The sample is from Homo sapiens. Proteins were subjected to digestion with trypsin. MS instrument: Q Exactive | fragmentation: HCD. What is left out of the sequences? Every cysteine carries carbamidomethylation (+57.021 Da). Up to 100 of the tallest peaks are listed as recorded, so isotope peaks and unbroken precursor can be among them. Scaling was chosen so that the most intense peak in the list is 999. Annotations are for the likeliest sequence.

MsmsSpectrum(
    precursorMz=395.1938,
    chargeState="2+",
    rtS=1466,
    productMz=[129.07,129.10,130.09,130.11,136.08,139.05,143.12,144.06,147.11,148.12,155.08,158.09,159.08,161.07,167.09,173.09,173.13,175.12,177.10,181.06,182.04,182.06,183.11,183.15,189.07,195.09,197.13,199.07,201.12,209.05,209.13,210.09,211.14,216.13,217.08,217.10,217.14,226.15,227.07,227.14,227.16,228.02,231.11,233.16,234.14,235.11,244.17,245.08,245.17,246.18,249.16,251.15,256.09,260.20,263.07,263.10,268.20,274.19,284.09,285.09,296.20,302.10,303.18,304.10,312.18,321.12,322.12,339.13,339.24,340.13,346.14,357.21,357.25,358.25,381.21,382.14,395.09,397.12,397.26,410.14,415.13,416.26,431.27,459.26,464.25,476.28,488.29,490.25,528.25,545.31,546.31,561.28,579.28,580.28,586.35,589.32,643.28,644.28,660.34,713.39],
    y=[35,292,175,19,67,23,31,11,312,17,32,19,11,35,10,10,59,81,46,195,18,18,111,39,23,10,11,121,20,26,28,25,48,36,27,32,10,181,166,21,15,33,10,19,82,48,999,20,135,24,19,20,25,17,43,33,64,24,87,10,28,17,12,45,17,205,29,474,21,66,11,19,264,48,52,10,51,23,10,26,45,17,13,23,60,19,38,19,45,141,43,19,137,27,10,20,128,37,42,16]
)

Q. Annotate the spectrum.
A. y1 = 147.11, y2 = 244.17, y3 = 357.25, y4 = 488.29, y5 = 545.31, y6 = 660.34, b2 = 245.08, b3 = 302.10, b6 = 643.28, y1-H2O = 129.10, y1-NH3 = 130.09, y2-H2O = 226.15, y2-NH3 = 227.14, y3-H2O = 339.24, b2-H2O = 227.07, b3-H2O = 284.09, b4-H2O = 415.13, a2 = 217.08, internal GM-CO = 161.07, internal LP-CO = 183.15, internal GM = 189.07, internal LP = 211.14, internal DGM = 304.10, y1-H2O isotope = 130.11, y1 isotope = 148.12, y2-H2O isotope = 227.16, y2 isotope = 245.17, b3-H2O isotope = 285.09, y3 isotope = 358.25, y5 isotope = 546.31, b6 isotope = 644.28

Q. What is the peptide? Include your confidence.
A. EDGMLPK
Match confidence: 99%

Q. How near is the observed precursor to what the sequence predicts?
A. The m/z calculates to 395.1942, so the error is -1.0 ppm.

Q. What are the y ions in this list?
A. y1, y2, y3, y4, y5 and y6.

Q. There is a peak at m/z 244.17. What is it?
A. Peak m/z 244.17 -> y2: the last 2 residues (PK), charge 1+.

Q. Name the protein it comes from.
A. Neuronal cell adhesion molecule (NRCAM, Q92823), residues 307 to 313.